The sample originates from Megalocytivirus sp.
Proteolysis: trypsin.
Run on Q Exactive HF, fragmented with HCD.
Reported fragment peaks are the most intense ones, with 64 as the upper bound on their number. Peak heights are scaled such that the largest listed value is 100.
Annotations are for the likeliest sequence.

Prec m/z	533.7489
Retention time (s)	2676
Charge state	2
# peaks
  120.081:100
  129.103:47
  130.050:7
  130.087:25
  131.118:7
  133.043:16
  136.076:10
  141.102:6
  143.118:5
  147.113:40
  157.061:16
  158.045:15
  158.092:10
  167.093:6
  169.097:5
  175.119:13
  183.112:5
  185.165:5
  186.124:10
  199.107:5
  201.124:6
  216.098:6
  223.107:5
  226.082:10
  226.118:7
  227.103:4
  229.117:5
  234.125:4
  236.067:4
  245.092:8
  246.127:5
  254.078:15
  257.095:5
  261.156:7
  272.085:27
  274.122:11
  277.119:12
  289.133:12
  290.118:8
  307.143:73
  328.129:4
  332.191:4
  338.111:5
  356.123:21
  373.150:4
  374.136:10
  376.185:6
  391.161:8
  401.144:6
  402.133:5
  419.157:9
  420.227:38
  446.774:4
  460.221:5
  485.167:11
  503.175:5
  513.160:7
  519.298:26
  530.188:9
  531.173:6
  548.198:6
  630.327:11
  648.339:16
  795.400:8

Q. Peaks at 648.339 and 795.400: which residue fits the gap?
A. The gap equals 147.061 and corresponds to phenylalanine (F), which has a residue mass of 147.068.

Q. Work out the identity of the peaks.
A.
y1	147.113
y2	307.143
y3	420.227
y4	519.298
y5	648.339
y6	795.400
b1	158.045
b2	272.085
b3	419.157
b4	548.198
y1-H2O	129.103
y1-NH3	130.087
y2-H2O	289.133
y2-NH3	290.118
y5-H2O	630.327
b2-H2O	254.078
b3-H2O	401.144
b3-NH3	402.133
b4-H2O	530.188
b4-NH3	531.173
a1	130.050
a3	391.161
internal EV-CO	201.124
internal EV	229.117
internal LC(cam)-CO	246.127
internal LC(cam)	274.122
internal FE	277.119
internal FEV	376.185
imm. F	120.081
imm. C(cam)	133.043

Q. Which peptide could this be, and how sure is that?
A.
1. (fo)-ENFEVLC(cam)K - 85%

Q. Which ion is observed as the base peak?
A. m/z 120.081: imm. F, the immonium ion of phenylalanine.

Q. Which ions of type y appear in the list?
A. y1, y2, y3, y4, y5 and y6.

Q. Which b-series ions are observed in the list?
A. b1, b2, b3 and b4.